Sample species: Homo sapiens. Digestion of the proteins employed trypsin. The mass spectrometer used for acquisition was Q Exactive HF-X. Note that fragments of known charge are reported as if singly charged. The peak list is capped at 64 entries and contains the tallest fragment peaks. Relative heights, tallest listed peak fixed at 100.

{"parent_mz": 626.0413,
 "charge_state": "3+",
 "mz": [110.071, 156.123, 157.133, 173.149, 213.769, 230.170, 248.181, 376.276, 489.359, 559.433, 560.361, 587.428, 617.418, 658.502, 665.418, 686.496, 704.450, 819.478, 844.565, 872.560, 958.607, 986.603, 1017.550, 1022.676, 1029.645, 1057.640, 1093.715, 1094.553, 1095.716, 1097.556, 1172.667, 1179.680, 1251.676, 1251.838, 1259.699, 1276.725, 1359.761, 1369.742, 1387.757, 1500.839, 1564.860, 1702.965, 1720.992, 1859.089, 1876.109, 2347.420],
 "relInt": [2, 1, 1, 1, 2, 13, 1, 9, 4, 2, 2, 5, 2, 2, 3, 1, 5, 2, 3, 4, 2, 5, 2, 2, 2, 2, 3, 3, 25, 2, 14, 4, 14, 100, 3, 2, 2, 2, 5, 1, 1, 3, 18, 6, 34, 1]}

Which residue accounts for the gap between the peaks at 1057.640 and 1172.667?
The step is 115.027; aspartate (D) has residue mass 115.027 and matches it.

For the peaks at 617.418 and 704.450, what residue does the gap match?
The match is serine (S): gap 87.032, residue mass 87.032.

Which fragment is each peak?
230.17 = tag ion, 376.28 = y1, 489.36 = y2, 559.43 = a1, 587.43 = b1, 617.42 = y3, 658.50 = a2, 686.50 = b2, 704.45 = y4, 819.48 = y5, 844.57 = a4, 872.56 = b4, 958.61 = a5, 986.60 = b5, 1029.65 = a6, 1057.64 = b6, 1172.67 = b7, 1259.70 = b8, 1359.76 = a9, 1369.74 = b9-H2O, 1387.76 = b9, 1500.84 = b10, 1876.11 = precursor

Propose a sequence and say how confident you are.
[TMT6plex]-K[TMT6plex]VGENADSQIK[TMT6plex] (confidence 0.99)

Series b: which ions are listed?
b1, b2, b4, b5, b6, b7, b8, b9 and b10.

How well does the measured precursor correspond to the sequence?
The error is -0.7 ppm relative to the theoretical m/z of 626.0417.

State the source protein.
Histone H1.0 (H1-0, P07305), residues 59 to 69.